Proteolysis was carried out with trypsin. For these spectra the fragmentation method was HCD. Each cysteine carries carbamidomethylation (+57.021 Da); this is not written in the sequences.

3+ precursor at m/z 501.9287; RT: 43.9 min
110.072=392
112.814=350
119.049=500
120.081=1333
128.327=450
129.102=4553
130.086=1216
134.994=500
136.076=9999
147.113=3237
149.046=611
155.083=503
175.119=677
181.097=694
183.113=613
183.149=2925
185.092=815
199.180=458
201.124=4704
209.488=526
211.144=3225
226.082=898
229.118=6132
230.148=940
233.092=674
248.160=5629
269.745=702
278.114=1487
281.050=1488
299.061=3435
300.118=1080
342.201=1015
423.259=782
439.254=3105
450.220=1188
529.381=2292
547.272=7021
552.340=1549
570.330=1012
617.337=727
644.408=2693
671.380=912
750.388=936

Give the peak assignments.
147.113,y_1 +K
248.160,y_2 +T
450.220,y_4 +SD
547.272,y_5 +P
229.118,b_2 +VE
342.201,b_3 +L
439.254,b_4 +P
552.340,b_5 +L
129.102,y_1-H2O
130.086,y_1-NH3
230.148,y_2-H2O
201.124,a_2
183.149,LP-CO internal
185.092,PS internal
211.144,LP internal
278.114,YN internal
300.118,PSD internal
136.076,imm Y

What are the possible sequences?
- VELPLYNQPSDTK - 99%

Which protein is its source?
Nuclear receptor corepressor 1 (NCOR1, O75376), residues 261 to 273.

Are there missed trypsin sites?
None present.

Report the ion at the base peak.
m/z 136.076 is assigned as imm Y, that is, the immonium ion of tyrosine.